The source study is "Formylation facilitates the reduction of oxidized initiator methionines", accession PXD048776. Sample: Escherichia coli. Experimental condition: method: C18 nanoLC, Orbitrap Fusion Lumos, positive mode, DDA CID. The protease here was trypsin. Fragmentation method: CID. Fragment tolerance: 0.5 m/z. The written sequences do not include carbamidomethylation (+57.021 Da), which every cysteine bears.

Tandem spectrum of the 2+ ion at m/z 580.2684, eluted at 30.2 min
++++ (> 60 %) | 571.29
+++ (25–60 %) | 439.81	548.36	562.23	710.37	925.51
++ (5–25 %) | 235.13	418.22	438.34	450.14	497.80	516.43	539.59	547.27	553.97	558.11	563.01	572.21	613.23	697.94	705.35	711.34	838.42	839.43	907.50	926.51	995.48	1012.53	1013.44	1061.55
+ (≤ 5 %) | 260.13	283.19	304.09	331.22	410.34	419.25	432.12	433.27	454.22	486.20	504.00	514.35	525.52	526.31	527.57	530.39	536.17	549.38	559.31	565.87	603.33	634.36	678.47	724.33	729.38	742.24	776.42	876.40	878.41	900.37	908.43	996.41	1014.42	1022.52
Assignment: M[+15.9949]SSQYESALK, near certain
Chemical formula: C48H78N12O19S
Monoisotopic mass: 1158.5227 Da
Share of listed intensity explained: 51%
Precursor neutral mass: 1158.522 Da
Termini: one end was not made by the enzyme
Order not fixed by the main ion series: none
Matched peaks: b2 = 235.13; y2 = 260.13; b3-H2O = 304.09; y3 = 331.22; y4 = 418.22; y4 isotope = 419.25; b4-H2O = 432.12; b4 = 450.14; y5-NH3 = 530.39; y5 = 547.27; prec-H2O(2+) = 571.29; b5 = 613.23; y6 = 710.37; y6 isotope = 711.34; b6-H2O = 724.33; b6 = 742.24; y7 = 838.42; y7 isotope = 839.43; b8 = 900.37; y8-H2O = 907.50; y8 = 925.51; y8 isotope = 926.51; y9 = 1012.53; b9 = 1013.44; b9 isotope = 1014.42